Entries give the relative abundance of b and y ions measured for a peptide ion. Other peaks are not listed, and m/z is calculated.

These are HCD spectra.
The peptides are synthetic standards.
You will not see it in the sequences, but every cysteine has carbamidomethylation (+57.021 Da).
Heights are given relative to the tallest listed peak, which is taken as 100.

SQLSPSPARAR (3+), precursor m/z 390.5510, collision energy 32
175.119 [13] "y1"
216.098 [49] "b2"
246.156 [3] "y2"
285.677 [17] "y5^2+"
329.193 [12] "y6^2+"
377.720 [94] "y7^2+"
421.236 [100] "y8^2+"
473.294 [1] "y4"
477.778 [76] "y9^2+"
541.807 [1] "y10^2+"
570.347 [13] "y5"
657.379 [8] "y6"
754.432 [8] "y7"
841.464 [1] "y8"

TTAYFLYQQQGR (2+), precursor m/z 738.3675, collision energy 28
203.103 [21] "b2"
232.140 [17] "y2"
274.140 [27] "b3"
360.199 [9] "y3"
437.203 [20] "b4"
488.258 [36] "y4"
584.271 [12] "b5"
616.316 [47] "y5"
637.320 [10] "y10^2+"
697.356 [19] "b6"
779.379 [100] "y6"
892.464 [75] "y7"
1039.532 [90] "y8"
1202.595 [26] "y9"
1273.632 [24] "y10"

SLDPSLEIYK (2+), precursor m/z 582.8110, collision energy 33
147.113 [11] "y1"
201.123 [57] "b2"
310.176 [17] "y2"
316.150 [22] "b3"
413.203 [2] "b4"
423.260 [14] "y3"
425.239 [34] "y7^2+"
482.753 [2] "y8^2+"
552.303 [14] "y4"
665.387 [12] "y5"
752.419 [25] "y6"
849.472 [100] "y7"
964.499 [48] "y8"

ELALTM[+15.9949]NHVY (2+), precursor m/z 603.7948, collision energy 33
182.081 [29] "y1"
243.134 [45] "b2"
314.171 [28] "b3"
390.671 [9] "y6^2+"
418.208 [13] "y3"
447.213 [11] "y7^2+"
532.251 [13] "y4"
679.287 [27] "y5"
780.334 [100] "y6"
893.419 [34] "y7"
964.456 [48] "y8"

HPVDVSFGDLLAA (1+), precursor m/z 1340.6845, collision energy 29
235.119 [100] "b2"
334.187 [48] "b3"
449.214 [43] "b4"
548.283 [79] "b5"
635.315 [29] "b6"
782.383 [22] "b7"
839.405 [25] "b8"
954.432 [36] "b9"
1180.600 [28] "b11"

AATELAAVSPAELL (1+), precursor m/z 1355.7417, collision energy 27
373.172 [4] "b4"
374.229 [3] "y3"
486.256 [21] "b5"
542.318 [71] "y5"
557.293 [45] "b6"
628.330 [100] "b7"
629.350 [79] "y6"
727.398 [79] "b8"
728.419 [9] "y7"
799.456 [9] "y8"
814.430 [58] "b9"
870.493 [6] "y9"
911.483 [3] "b10"
982.520 [4] "b11"
1111.563 [9] "b12"
1224.647 [9] "b13"

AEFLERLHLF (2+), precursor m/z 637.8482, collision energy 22
166.086 [16] "y1"
201.087 [9] "b2"
279.170 [18] "y2"
348.155 [7] "b3"
416.229 [8] "y3"
461.239 [3] "b4"
464.274 [3] "y7^2+"
498.767 [57] "b8^2+"
529.313 [4] "y4"
537.808 [27] "y8^2+"
555.309 [100] "b9^2+"
590.282 [2] "b5"
602.330 [5] "y9^2+"
685.414 [8] "y5"
746.383 [4] "b6"
814.457 [8] "y6"
859.467 [10] "b7"
927.541 [6] "y7"
996.526 [26] "b8"
1074.609 [7] "y8"

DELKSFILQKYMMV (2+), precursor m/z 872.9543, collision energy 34
118.086 [2] "y1"
245.077 [100] "b2"
249.127 [41] "y2"
358.161 [24] "b3"
380.167 [9] "y3"
417.224 [2] "b7^2+"
486.256 [12] "b4"
543.231 [3] "y4"
573.288 [22] "b5"
601.843 [3] "b10^2+"
671.326 [28] "y5"
683.374 [32] "b11^2+"
694.377 [10] "y11^2+"
720.356 [17] "b6"
748.895 [16] "b12^2+"
750.919 [5] "y12^2+"
799.384 [9] "y6"
814.415 [7] "b13^2+"
815.441 [10] "y13^2+"
833.440 [28] "b7"
912.468 [11] "y7"
946.524 [16] "b8"
1025.552 [5] "y8"
1074.583 [17] "b9"
1172.621 [4] "y9"
1202.678 [7] "b10"
1259.653 [9] "y10"
1365.741 [4] "b11"
1496.782 [2] "b12"

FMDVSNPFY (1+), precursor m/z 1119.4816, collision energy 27
279.116 [8] "b2"
329.150 [14] "y2"
394.143 [42] "b3"
426.202 [100] "y3"
493.212 [17] "b4"
540.245 [21] "y4"
580.244 [7] "b5"
627.277 [4] "y5"
694.286 [18] "b6"
791.339 [5] "b7"
841.373 [1] "y7"
938.408 [4] "b8"

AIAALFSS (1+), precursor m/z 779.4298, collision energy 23
106.050 [1] "y1"
185.128 [4] "b2"
193.082 [1] "y2"
256.166 [7] "b3"
327.203 [43] "b4"
340.150 [4] "y3"
440.287 [85] "b5"
453.234 [13] "y4"
524.271 [12] "y5"
587.355 [100] "b6"
595.309 [13] "y6"
674.387 [67] "b7"